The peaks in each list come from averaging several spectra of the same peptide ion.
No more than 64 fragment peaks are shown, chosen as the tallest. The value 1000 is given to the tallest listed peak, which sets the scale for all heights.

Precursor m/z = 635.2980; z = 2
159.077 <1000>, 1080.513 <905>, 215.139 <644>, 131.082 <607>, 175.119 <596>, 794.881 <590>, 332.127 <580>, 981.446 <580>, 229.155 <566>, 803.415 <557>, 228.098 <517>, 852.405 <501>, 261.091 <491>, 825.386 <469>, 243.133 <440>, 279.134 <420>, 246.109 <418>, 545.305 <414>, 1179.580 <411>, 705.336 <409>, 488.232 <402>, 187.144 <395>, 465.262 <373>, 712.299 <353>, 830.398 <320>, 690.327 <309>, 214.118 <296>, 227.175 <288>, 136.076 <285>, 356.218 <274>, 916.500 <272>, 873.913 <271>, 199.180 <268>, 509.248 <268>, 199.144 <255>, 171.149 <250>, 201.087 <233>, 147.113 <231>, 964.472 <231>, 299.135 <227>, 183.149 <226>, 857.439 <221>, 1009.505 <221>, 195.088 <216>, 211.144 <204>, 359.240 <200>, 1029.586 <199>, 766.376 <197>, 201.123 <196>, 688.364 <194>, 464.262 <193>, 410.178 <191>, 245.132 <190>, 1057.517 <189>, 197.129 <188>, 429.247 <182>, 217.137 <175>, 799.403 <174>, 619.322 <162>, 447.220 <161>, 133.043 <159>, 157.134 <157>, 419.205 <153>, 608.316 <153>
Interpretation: MEAIIN[Deamidated]SMTMK (fairly confident, 90%)
Formula: C52H92N12O18S3 | Share of listed intensity explained: 11% | Cleavages seen: 5 of 10 | Protein: Signal recognition particle protein (ffh, P0AGD7) | Position in protein: 376-386 | Species: Escherichia coli | Residues whose order the peaks leave open: M1-E2, N6-M10
Ions assigned:
332.127 b3
261.091 b2
825.386 y7
712.299 y6
147.113 y1
1009.505 y9

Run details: Sample from Escherichia coli. Which fragmentation method? HCD.